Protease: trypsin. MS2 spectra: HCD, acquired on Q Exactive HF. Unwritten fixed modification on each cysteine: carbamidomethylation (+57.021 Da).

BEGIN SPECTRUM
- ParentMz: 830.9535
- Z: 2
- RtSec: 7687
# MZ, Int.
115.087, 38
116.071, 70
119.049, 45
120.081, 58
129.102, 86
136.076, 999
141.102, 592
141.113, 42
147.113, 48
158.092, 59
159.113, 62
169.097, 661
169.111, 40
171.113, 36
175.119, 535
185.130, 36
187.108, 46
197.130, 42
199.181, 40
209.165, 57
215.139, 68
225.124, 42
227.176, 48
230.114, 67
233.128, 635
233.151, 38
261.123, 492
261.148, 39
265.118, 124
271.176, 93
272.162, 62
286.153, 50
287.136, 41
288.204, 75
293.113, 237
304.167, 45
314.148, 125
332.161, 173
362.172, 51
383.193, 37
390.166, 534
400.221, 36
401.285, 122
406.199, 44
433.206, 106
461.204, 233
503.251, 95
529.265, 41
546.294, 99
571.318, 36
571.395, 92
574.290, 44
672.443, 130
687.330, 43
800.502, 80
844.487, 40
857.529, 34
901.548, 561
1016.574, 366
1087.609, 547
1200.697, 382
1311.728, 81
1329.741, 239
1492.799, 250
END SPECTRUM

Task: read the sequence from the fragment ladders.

The precursor's neutral mass is 1659.892 Da, given m/z 830.9535 and charge 2+.

We read the y series from the C-terminus, starting from water plus a proton (19.018):
y1 175.119: +156.101 = R
y2 288.204: +113.085 = L/I
y3 401.285: +113.081 = L/I
y5 571.395: +170.110 = a gap, perhaps A + V, or G + L/I
y6 672.443: +101.048 = T
y7 800.502: +128.059 = Q
y8 901.548: +101.046 = T
y9 1016.574: +115.026 = D
y10 1087.609: +71.035 = A
y11 1200.697: +113.088 = L/I
y12 1329.741: +129.044 = E
y13 1492.799: +163.058 = Y
From the last y ion to the intact peptide (MH+): 168.10 = a gap, perhaps A + P

b ions read from the N-terminal end; the starting point is a proton (1.007):
b2 169.097: +168.090 = a gap, perhaps A + P
b3 332.161: +163.064 = Y
b4 461.204: +129.043 = E
b5 574.290: +113.086 = L/I

What the steps support is [168.090 Da]YELADTQT[170.110 Da]LLR; they leave the rest open. L stands for leucine or isoleucine, which have the same mass.

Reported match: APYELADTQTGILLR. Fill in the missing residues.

168.090 Da is AP, whose residues add up to 168.090.
170.110 Da is GI, whose residues add up to 170.106.
Whole peptide: calculated 1659.883 Da, measured 1659.892.

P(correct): 0.99
Fragment matches:
immonium Y 136.076
a2 141.102
y1-NH3 158.092
b2 169.097
internal-GI 171.113
y1 175.119
internal-LA 185.130
internal-IL-CO 199.181
internal-IL 227.176
internal-TQ 230.114
internal-PY-CO 233.128
internal-PY 261.123
internal-YE-CO 265.118
y2-NH3 271.176
internal-TGI 272.162
internal-QTG 287.136
y2 288.204
internal-YE 293.113
a3 304.167
b3-H2O 314.148
b3 332.161
internal-PYE 390.166
internal-QTGI 400.221
y3 401.285
internal-YEL 406.199
a4 433.206
b4 461.204
internal-PYEL 503.251
a5 546.294
y5 571.395
b5 574.290
y6 672.443
y7 800.502
y8 901.548
y9 1016.574
y10 1087.609
y11 1200.697
y12-H2O 1311.728
y12 1329.741
y13 1492.799